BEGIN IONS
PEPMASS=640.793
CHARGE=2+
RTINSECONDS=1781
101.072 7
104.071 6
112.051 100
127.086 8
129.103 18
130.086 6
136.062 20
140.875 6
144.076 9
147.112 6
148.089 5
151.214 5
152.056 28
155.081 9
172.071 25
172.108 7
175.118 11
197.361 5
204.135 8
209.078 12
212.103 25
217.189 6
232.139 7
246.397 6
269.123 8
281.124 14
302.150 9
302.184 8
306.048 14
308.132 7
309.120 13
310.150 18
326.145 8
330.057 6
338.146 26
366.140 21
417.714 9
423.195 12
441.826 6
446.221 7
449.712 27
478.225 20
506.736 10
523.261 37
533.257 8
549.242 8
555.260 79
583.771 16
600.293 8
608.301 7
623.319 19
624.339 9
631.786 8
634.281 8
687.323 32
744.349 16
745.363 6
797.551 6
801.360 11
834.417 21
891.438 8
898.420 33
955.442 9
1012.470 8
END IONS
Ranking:
1. [Carbamidomethyl]-GGPGGPGGPGGPM[Oxidation]GR	moderate
Measured neutral mass: 1279.571 Da
Peak identities:
mz,ion
144.08,a2
172.07,b2
175.12,y1
212.10,internal GPG
232.14,y2
269.12,b3
308.13,b4-H2O
326.15,b4
417.71,y10-CH4SO++
423.20,internal PGGPGG
446.22,y11-CH4SO++
449.71,y10++
478.23,y11++
506.74,y12++
523.26,y13-CH4SO++
533.26,y5
555.26,y13++
583.77,y14++
631.79,precursor-H2O++
687.32,y7
744.35,y8
801.36,y9
834.42,y10-CH4SO
891.44,y11-CH4SO
898.42,y10
955.44,y11
1012.47,y12

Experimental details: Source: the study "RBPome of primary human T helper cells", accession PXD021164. Biological source: Homo sapiens. Conditions of this sample: material: CD4+ T helper cells (TH0 culture); treatment: UV crosslinking; extract: oligo-dT RNA interactome capture eluate, RNase treated. The digestion used trypsin. Spectra were acquired by HCD fragmentation; the instrument was Q Exactive HF.